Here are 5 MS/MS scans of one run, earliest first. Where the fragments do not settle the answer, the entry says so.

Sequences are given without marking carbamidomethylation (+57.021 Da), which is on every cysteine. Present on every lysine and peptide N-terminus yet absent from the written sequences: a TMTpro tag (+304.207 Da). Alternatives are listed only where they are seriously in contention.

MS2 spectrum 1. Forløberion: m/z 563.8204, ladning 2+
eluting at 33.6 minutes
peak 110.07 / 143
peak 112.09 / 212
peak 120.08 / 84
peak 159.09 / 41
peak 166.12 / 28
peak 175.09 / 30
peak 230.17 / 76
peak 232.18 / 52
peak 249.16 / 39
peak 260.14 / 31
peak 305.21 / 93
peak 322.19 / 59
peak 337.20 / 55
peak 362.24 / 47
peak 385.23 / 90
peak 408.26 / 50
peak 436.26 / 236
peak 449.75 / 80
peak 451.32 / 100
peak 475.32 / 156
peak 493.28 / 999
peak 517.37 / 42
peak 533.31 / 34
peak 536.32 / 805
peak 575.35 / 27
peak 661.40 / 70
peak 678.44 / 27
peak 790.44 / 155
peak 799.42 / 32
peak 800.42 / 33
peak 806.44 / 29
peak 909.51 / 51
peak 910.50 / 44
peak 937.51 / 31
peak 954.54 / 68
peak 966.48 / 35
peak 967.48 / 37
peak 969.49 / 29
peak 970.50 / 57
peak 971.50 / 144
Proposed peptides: no reliable match
Precursor neutral mass: 1125.626 Da

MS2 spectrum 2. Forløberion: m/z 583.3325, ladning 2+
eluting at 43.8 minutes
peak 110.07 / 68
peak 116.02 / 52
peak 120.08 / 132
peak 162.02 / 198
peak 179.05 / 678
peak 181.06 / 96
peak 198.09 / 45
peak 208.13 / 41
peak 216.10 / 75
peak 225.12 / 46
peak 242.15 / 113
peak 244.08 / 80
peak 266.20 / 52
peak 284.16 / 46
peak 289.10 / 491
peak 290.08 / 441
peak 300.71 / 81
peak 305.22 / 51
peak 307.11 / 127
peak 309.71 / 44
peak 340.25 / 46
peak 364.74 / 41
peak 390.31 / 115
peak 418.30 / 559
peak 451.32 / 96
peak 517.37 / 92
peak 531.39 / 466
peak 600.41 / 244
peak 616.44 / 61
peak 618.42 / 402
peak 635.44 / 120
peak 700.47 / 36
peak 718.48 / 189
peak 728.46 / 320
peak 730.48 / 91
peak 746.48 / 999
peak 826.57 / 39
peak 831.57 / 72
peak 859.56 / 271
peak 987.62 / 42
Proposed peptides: unknown
Precursor neutral mass: 1164.650 Da

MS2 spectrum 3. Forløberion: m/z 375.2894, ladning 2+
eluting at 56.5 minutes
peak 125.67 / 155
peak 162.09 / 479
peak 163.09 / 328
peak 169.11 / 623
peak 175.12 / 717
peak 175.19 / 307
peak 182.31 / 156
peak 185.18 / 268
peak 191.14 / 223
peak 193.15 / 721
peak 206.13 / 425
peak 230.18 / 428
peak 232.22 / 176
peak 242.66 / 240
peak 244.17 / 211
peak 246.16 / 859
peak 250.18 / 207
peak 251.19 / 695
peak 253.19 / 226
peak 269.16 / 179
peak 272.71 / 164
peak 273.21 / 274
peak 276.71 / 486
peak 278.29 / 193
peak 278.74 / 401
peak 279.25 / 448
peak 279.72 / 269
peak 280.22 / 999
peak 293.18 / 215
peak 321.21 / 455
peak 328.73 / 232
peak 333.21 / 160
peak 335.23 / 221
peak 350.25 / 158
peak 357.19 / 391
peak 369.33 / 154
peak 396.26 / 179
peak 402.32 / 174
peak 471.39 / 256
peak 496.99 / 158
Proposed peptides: none found
Precursor neutral mass: 748.564 Da

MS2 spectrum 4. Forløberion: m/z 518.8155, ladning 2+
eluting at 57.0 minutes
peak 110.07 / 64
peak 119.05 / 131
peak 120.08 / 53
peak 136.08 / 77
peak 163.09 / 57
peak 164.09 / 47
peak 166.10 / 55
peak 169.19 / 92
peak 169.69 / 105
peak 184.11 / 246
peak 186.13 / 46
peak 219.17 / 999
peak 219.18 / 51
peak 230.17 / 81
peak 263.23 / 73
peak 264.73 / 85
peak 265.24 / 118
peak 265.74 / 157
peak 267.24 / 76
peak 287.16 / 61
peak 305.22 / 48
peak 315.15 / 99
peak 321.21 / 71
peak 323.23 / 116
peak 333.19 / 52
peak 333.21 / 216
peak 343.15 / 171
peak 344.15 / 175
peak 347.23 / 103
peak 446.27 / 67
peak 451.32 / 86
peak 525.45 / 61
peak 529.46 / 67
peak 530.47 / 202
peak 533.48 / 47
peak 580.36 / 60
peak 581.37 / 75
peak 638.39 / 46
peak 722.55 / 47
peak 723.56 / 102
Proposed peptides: no confident match
Precursor neutral mass: 1035.616 Da

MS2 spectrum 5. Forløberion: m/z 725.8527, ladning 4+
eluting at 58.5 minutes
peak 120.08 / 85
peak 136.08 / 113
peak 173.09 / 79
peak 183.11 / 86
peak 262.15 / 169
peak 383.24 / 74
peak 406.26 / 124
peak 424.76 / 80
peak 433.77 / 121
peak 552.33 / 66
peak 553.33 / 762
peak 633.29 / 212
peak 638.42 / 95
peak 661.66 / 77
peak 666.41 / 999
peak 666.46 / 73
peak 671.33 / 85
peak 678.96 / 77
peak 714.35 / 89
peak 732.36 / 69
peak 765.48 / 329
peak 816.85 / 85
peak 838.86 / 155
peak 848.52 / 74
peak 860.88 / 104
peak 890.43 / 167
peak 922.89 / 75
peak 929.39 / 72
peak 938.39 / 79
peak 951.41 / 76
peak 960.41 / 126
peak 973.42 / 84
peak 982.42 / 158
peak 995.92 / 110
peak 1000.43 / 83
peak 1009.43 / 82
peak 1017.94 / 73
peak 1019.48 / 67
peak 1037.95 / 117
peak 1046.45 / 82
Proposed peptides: none found
Precursor neutral mass: 2899.382 Da

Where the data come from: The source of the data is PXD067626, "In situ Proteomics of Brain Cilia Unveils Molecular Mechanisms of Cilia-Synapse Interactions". The specimen is from Mus musculus. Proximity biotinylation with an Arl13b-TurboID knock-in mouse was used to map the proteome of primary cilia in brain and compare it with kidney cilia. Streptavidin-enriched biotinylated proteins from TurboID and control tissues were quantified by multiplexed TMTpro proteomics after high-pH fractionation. The sample: extract: streptavidin-enriched biotinylated proteins; fraction: fraction 6. Protease: trypsin. The experiment used HCD for fragmentation.